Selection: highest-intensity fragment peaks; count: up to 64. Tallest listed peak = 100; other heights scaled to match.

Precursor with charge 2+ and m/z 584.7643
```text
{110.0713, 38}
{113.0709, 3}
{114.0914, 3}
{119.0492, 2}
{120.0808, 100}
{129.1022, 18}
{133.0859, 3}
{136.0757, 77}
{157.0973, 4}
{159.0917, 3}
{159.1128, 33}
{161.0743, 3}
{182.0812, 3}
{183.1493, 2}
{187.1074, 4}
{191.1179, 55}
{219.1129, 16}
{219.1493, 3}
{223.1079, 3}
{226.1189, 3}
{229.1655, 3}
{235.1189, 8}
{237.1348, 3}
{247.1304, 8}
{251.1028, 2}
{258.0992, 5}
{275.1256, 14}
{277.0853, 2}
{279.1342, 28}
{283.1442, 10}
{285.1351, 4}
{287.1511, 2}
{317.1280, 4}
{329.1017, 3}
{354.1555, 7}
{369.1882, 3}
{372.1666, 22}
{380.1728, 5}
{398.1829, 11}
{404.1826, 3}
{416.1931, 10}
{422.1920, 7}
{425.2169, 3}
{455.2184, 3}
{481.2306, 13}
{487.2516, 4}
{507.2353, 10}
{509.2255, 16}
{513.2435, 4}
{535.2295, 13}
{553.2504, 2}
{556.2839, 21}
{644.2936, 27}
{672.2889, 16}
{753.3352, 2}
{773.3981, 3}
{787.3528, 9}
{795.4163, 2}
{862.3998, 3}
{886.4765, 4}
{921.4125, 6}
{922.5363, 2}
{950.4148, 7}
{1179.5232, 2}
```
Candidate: AFYSFHHPY
Chance of being right: 99%
Competing matches: none in contention
Modified residues: none
Chemical formula: C59H69N13O13
Calculated mass: 1167.5138 Da
Mass error: +0.2 ppm
Explained intensity: 65%
Source protein: Membrane-spanning 4-domains subfamily A member 4A (MS4A4A, Q96JQ5)
Residues: 156-164
Order not shown by the fragments: A1-F2, S4-F5
Identified fragments: [(110.07, "H immonium"), (120.08, "F immonium"), (136.08, "Y immonium"), (182.08, "y1"), (191.12, "a2"), (219.11, "b2"), (223.11, "YS-CO internal"), (235.12, "HP internal"), (247.13, "HH-CO internal"), (251.10, "YS internal"), (275.13, "HH internal"), (279.13, "y2"), (285.14, "FH internal"), (354.16, "SFH-H2O internal"), (372.17, "SFH internal"), (398.18, "y3-H2O"), (416.19, "y3"), (422.19, "FHH internal"), (509.23, "SFHH internal"), (535.23, "YSFH internal"), (553.25, "y4"), (753.34, "b6"), (787.35, "y6"), (950.41, "y7")]

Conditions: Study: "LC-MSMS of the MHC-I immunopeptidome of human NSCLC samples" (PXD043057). organism=Homo sapiens. Sample conditions: material: lung tumor tissue; clinical group: non-small cell lung carcinoma; extract: MHC class I immunoprecipitation (W6/32), eluted peptides. Peptides analyzed as is, no protease digest. Run on orbitrap.